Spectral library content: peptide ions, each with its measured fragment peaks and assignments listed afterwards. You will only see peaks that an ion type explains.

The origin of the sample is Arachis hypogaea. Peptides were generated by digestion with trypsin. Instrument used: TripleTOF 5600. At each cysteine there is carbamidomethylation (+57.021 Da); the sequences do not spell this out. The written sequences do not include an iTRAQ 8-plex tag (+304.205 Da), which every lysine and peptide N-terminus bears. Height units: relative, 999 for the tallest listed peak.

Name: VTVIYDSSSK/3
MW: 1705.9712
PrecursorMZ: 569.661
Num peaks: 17
136.0747 999 imm(Y)
279.0961 151 internal YD
305.2103 287 intact tag
376.2814 79 a1
404.2786 851 b1
451.3189 379 y1
487.3166 791 b2-H2O
505.3258 886 b2
538.3530 408 y2
576.4104 101 a3
586.3832 338 b3-H2O
604.4000 691 b3
625.3714 128 y3
712.4098 77 y4
717.4780 409 b4
827.4471 141 y5
995.5834 95 b6
Confidence in the match: secure, 99%

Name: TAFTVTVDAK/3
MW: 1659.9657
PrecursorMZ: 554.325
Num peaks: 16
406.2575 586 b1
451.3153 999 y1
459.2806 249 b2-H2O
477.2984 884 b2
522.3505 703 y2
596.3604 125 a3
624.3721 797 b3
637.3698 690 y3
697.4137 143 a4
707.4009 827 b4-H2O
725.4084 672 b4
736.4457 129 y4
806.4733 138 b5-H2O
824.4652 254 b5
837.5028 134 y5
907.5279 226 b6-H2O
Confidence in the match: secure, 99%

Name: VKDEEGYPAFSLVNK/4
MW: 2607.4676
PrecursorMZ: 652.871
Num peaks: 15
136.0747 718 imm(Y)
404.2790 233 b1
451.3137 774 y1
540.8194 138 b4^2
565.3502 933 y2
647.4091 125 y3-NH3
664.4291 271 y3
777.5076 119 y4
907.4928 227 b11-H2O^2
916.4937 113 b11^2
951.6055 503 b3
1209.7031 270 b5
1266.6993 999 b6
1429.7804 191 b7
1597.8781 641 b9
Confidence in the match: secure, 99%

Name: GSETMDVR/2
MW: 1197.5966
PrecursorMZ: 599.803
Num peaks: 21
158.0899 19 y1-NH3
175.1174 121 y1
257.1606 51 y2-NH3
274.1872 854 y2
305.2113 23 intact tag
362.2299 84 b1
372.1934 13 y3-NH3
449.2672 31 b2
578.3025 52 b3
590.8010 12 precursor-H2O^2
621.3077 41 y5
661.3463 67 b4-H2O
679.3444 34 b4
750.3516 13 y6
782.3984 12 a5
810.3932 18 b5
837.3737 17 y7
907.4225 13 b6-H2O
925.4280 514 b6
1024.4852 12 b7
1198.6014 999 precursor
Confidence in the match: secure, 99%

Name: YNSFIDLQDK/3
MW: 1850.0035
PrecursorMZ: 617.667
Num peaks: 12
136.0766 211 imm(Y)
451.3135 999 y1
468.2733 356 b1
566.3486 426 y2
582.3188 523 b2
641.3550 152 a3
651.3401 279 b3-H2O
669.3451 345 b3
677.3721 231 y3-NH3
788.4279 133 a4
816.4256 312 b4
1044.5377 233 b6
Confidence in the match: probable, 90%